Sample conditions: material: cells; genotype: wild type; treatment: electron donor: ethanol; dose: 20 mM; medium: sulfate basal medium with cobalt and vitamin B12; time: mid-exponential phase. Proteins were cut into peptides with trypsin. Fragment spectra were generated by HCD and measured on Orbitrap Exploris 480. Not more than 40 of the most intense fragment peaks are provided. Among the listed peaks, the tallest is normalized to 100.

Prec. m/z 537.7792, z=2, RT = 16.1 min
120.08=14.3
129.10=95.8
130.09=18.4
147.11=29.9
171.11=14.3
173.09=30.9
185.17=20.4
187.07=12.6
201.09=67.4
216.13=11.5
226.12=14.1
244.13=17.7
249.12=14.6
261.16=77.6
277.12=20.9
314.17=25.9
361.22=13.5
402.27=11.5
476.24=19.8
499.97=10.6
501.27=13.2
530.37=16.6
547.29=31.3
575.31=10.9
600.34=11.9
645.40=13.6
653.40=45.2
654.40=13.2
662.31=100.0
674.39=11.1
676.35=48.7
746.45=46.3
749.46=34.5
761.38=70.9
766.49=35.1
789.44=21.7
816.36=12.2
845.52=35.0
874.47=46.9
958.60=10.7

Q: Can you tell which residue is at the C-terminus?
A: Arginine (R).

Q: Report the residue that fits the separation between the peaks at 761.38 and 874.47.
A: The peaks are 113.09 apart, matching leucine or isoleucine (L/I) with residue mass 113.08.

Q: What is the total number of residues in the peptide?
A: Residue count: 10.

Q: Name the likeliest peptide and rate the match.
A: {"AELVDADSVR": "99%"}

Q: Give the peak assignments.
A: 361.22: y3; 547.29: y5; 662.31: y6; 761.38: y7; 874.47: y8; 201.09: b2; 314.17: b3; 173.09: a2

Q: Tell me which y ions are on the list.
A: y3, y5, y6, y7 and y8.

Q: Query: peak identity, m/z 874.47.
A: The m/z 874.47 peak is y8, meaning the last 8 residues (LVDADSVR), charge 1+.

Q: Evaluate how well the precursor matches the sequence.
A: The mass error is +7.9 ppm, as the calculated m/z is 537.7749.

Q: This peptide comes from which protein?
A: Formate dehydrogenase (C3Y92_09265, A0A4P6HJU4, Solidesulfovibrio carbinolicus), residues 188 to 197.